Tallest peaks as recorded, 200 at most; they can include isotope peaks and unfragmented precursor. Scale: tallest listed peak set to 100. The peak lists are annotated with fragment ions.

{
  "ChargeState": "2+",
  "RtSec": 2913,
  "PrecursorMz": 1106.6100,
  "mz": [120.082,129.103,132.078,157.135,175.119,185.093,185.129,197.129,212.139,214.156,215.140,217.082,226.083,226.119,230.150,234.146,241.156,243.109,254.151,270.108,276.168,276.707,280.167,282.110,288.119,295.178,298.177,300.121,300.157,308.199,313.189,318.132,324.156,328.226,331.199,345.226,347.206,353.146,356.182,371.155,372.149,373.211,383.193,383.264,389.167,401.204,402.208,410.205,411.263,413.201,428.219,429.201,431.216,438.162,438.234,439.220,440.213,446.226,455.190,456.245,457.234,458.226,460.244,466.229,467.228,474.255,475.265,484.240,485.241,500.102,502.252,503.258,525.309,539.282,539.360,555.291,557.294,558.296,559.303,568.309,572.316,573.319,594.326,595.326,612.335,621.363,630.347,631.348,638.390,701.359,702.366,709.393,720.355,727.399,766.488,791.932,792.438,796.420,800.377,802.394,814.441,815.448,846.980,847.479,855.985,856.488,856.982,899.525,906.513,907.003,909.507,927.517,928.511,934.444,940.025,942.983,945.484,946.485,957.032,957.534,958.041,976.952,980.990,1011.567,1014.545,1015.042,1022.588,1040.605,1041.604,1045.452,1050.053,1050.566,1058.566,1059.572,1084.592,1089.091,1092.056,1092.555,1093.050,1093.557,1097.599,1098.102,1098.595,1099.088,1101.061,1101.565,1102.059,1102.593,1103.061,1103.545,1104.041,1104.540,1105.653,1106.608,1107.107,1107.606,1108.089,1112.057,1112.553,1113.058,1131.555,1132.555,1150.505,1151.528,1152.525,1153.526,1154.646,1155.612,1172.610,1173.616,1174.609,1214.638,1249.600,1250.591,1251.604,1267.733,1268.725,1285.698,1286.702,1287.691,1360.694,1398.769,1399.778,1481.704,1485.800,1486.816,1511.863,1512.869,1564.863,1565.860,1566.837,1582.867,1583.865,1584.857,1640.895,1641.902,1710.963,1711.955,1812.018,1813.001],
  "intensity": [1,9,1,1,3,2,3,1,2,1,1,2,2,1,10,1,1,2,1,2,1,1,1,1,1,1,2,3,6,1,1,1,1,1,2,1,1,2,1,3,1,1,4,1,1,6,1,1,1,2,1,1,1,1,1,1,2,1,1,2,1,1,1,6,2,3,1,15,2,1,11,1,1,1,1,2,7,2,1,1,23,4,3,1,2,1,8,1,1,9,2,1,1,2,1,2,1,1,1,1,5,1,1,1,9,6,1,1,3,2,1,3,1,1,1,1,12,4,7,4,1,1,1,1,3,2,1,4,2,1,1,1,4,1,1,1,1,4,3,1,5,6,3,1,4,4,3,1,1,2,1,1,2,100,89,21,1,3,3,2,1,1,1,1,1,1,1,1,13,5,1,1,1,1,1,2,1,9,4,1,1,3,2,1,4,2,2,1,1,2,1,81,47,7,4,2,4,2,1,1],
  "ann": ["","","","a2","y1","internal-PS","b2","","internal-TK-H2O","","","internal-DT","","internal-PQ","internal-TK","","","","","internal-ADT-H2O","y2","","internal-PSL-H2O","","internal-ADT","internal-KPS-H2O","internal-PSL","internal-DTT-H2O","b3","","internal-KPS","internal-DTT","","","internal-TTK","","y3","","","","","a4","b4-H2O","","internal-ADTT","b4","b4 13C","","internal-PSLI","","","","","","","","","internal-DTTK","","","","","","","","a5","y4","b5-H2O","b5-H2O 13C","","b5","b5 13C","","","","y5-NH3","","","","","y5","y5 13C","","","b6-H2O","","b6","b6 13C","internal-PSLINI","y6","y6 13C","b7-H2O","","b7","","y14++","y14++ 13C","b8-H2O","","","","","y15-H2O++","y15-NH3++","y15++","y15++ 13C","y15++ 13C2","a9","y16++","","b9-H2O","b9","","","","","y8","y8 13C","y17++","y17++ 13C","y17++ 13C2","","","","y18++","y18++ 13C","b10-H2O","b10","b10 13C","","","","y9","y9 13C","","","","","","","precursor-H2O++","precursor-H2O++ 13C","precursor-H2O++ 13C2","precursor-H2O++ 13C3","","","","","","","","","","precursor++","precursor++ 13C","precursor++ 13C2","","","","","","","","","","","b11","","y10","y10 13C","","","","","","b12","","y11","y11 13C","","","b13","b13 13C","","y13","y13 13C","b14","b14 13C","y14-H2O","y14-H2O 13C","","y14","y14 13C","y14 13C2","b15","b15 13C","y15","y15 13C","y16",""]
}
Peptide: LADTTKPSLINIMIEPQATR (firm, 99%)
Theoretical neutral mass: 2211.1933 Da; Precursor mass error: +5.5 ppm; Intensity explained: 81%; Protein match: 2-hydroxyacyl-CoA lyase 1 (HACL1, Q9UJ83); Taxon: Homo sapiens; Observed mass: 2211.205 Da; Order not shown by the fragments: L1-A2, S8-L9

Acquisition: Material from Homo sapiens was analysed. Fragment ions were generated by HCD.